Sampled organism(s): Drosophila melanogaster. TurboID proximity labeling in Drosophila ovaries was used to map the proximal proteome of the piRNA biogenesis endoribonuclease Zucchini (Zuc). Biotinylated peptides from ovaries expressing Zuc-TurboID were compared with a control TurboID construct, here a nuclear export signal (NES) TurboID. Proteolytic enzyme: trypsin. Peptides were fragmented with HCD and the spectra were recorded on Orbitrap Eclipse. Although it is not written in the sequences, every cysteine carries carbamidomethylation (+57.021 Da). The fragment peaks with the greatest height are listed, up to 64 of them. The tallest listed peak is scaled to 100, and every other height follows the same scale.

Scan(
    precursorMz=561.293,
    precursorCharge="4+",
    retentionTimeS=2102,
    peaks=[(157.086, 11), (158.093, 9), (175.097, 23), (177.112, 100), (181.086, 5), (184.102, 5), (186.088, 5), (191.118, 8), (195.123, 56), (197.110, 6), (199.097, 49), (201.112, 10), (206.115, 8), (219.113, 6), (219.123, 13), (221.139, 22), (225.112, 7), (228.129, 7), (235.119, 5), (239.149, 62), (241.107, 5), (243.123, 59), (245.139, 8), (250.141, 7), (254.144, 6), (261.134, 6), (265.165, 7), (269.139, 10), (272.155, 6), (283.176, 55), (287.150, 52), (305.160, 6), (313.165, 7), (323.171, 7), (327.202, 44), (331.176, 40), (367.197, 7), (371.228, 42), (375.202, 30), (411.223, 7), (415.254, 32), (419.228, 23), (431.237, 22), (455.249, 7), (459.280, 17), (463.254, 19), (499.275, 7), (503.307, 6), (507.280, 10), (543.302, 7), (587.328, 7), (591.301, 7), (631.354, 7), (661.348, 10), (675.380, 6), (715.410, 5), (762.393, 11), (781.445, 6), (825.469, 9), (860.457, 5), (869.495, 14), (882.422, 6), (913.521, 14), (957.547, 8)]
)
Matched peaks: 431.237 [y5], 661.348 [y7], 331.176 [y7++], 762.393 [y8], 186.088 [b2], 158.093 [a2]
Plausible peptides:
  NAGVLPHVQKSWYTVMGAGAR	low